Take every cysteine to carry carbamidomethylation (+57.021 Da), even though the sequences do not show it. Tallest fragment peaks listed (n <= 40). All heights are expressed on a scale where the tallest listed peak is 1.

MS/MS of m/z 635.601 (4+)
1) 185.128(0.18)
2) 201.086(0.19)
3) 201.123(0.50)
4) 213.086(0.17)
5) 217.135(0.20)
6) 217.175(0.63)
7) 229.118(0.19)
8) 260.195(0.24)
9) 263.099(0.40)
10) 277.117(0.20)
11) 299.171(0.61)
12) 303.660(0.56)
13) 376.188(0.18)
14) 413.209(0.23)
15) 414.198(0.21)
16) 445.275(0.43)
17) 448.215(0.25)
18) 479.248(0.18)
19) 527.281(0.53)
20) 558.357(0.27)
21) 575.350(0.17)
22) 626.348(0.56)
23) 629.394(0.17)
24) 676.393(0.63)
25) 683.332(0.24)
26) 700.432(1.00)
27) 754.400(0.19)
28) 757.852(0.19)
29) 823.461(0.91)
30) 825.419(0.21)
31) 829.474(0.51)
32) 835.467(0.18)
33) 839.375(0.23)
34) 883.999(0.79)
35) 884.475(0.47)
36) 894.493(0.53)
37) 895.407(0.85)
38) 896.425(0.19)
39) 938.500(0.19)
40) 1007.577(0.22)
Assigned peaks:
ion	m/z
y2+	260.195
y4+	445.275
y5+	558.357
y6+	629.394
y7+	700.432
y8+	829.474
y16++	835.467
y17++	883.999
b3+	299.171
b5+	527.281
b6+	626.348
int(GQEV)	414.198
Putative peptide: LGQEVVFPGVTRGEQLEAAINALK
How sure: fairly high
Formula: C113H187N31O35
Theoretical neutral mass: 2538.3806 Da
Explained intensity: 37%
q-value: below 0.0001
Protein's organism: Streptococcus mutans

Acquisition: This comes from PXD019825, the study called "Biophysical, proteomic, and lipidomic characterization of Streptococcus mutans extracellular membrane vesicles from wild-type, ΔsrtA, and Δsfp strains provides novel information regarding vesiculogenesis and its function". Species: Streptococcus mutans serotype C. Experimental condition: material: cytoplasmic membrane; medium: Terleckyj defined medium; genotype: wild type. Digest: trypsin. Instrument of acquisition: Q Exactive HF.